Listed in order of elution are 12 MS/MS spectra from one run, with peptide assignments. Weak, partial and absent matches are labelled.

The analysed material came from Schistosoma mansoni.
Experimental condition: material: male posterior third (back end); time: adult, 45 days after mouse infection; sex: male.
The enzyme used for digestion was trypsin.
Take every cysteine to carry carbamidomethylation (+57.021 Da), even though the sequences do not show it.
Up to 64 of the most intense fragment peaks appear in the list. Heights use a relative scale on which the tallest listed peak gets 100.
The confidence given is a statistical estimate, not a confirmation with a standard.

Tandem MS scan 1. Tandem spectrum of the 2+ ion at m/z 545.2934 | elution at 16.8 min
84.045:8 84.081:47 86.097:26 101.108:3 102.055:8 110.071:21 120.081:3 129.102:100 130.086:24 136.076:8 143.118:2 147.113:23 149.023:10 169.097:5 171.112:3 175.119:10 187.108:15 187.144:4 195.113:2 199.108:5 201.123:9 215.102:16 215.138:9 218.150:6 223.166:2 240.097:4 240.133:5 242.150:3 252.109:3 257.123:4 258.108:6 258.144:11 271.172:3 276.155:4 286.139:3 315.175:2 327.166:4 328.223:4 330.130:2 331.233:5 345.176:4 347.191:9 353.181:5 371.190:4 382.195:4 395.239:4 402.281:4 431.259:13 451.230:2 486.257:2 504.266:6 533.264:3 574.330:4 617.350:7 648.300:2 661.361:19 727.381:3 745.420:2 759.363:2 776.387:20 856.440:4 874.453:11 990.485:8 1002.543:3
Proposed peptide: TIEKNIDEK
Conf.: 70%
Measured neutral mass: 1088.572 Da
Ion assignments: 147.113 (y1), 276.155 (y2), 504.266 (y4), 215.138 (b2), 129.102 (y1-H2O), 130.086 (y1-NH3), 258.144 (y2-H2O), 486.257 (y4-H2O), 187.144 (a2), 84.045 (immonium E-H2O), 84.081 (immonium K-NH3), 86.097 (immonium L/I), 101.108 (immonium K), 102.055 (immonium E)

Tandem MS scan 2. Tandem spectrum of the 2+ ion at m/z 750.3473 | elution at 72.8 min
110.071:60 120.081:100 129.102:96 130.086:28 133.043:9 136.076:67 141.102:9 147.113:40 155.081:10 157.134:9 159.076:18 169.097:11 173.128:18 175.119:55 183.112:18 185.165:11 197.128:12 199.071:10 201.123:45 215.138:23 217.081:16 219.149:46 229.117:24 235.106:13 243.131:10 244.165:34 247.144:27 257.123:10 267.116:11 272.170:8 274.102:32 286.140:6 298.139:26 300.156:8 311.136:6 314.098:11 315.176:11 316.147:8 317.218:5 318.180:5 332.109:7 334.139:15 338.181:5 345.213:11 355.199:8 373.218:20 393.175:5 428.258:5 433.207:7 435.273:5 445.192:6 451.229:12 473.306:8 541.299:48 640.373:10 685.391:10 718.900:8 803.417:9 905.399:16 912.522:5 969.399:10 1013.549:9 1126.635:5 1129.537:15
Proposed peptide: not identified
Measured neutral mass: 1498.680 Da

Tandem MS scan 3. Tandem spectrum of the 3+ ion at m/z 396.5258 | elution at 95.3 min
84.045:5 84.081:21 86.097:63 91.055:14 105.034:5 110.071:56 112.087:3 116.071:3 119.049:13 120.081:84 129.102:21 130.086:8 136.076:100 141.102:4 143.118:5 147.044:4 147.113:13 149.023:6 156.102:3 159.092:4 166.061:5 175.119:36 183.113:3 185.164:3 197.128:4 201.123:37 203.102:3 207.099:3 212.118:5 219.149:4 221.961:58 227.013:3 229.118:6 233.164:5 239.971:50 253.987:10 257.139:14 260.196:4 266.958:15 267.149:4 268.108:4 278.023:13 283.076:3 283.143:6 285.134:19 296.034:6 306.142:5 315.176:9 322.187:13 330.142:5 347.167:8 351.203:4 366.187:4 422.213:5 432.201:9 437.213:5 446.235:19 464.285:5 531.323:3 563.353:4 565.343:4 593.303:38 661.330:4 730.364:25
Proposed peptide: none found
Measured neutral mass: 1186.556 Da

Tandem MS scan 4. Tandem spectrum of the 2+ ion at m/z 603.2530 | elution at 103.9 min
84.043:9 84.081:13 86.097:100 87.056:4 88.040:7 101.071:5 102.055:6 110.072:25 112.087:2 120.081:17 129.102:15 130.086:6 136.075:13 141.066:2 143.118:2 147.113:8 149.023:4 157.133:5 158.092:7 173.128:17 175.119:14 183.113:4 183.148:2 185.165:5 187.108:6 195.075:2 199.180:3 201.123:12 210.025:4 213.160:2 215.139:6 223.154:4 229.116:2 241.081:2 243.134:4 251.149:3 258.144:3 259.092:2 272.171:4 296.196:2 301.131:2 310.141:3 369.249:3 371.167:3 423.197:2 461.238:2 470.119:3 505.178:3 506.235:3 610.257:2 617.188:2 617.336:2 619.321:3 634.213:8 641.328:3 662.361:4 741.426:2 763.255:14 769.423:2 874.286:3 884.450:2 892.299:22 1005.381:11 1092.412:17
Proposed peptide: no reliable match
Measured neutral mass: 1204.491 Da

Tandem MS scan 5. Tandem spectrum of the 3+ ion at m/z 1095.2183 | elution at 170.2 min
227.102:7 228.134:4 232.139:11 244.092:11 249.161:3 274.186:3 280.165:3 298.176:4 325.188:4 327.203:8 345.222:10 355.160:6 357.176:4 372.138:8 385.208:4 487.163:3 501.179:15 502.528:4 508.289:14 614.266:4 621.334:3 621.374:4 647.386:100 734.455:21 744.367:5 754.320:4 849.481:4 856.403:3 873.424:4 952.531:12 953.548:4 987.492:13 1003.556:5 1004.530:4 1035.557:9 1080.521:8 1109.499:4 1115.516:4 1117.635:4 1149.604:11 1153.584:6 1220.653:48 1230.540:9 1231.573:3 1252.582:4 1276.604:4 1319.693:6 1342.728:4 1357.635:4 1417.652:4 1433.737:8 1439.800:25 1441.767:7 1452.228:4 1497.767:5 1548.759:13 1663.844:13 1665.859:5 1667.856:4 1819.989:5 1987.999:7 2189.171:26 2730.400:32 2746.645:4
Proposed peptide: none found
Measured neutral mass: 3282.633 Da

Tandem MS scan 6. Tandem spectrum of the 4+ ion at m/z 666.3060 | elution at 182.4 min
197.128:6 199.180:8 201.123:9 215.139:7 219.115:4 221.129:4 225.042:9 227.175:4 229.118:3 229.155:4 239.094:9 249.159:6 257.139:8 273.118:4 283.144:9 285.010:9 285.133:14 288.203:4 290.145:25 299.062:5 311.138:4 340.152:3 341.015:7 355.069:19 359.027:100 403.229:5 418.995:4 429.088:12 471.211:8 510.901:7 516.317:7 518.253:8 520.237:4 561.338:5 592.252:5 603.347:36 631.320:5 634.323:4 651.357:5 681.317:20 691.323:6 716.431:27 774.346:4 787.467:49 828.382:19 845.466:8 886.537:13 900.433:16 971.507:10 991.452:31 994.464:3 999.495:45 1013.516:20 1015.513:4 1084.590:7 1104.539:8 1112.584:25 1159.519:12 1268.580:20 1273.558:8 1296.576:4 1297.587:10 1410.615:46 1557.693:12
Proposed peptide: HFGSYVTHETHNFIYFYLDDR via the M+1 peak
Conf.: 90%
Measured neutral mass: 2661.195 Da (M+1 peak)
Ion assignments: 290.145 (y2), 518.253 (y4), 681.317 (y5), 828.382 (y6), 991.452 (y7), 1104.539 (y8), 285.133 (b2), 592.252 (b5), 691.323 (b6), 1159.519 (b10), 1296.576 (b11), 1410.615 (b12), 1557.693 (b13), 273.118 (y2-NH3), 774.346 (b7-H2O), 257.139 (a2), 1268.580 (a11), 1297.587 (b11 M+1)

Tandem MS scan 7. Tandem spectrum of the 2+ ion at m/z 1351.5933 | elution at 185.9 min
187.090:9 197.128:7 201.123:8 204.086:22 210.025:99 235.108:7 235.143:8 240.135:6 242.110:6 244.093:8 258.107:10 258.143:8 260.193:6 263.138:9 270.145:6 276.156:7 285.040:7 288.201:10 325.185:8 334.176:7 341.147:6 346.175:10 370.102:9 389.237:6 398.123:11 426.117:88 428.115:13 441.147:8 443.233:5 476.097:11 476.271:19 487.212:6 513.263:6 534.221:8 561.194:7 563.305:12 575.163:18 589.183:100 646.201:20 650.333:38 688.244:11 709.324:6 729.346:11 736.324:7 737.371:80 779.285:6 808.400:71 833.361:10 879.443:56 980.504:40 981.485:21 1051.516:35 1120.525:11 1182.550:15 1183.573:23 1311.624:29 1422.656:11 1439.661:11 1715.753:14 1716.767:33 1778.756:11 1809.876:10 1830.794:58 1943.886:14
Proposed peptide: unidentified
Measured neutral mass: 2701.172 Da

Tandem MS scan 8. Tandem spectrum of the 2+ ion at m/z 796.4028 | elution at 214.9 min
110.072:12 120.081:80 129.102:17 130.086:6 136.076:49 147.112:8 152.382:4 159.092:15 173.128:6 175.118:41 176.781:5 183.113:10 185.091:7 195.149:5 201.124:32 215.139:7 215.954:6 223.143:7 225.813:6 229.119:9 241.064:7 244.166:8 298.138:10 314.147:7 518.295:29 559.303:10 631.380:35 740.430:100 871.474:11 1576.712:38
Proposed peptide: unidentified
Measured neutral mass: 1590.791 Da

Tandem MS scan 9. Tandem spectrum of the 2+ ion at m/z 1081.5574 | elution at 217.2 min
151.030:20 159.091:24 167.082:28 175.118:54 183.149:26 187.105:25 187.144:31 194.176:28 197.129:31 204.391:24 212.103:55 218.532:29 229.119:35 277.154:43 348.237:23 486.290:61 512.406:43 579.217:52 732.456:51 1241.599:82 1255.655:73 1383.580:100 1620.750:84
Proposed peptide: none found
Measured neutral mass: 2161.100 Da

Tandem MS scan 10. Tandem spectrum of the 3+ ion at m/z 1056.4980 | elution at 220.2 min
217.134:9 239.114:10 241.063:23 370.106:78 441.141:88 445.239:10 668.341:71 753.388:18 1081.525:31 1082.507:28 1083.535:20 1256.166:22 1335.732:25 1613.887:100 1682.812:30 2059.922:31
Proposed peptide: unknown
Measured neutral mass: 3166.472 Da

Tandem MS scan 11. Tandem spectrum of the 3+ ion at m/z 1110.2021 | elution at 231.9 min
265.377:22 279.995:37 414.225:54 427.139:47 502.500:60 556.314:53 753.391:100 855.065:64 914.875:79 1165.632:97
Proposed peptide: no confident match
Measured neutral mass: 3327.584 Da

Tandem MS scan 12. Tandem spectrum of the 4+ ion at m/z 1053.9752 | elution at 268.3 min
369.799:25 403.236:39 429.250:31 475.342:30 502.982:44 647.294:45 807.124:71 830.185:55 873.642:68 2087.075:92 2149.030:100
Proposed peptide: not identified
Measured neutral mass: 4211.872 Da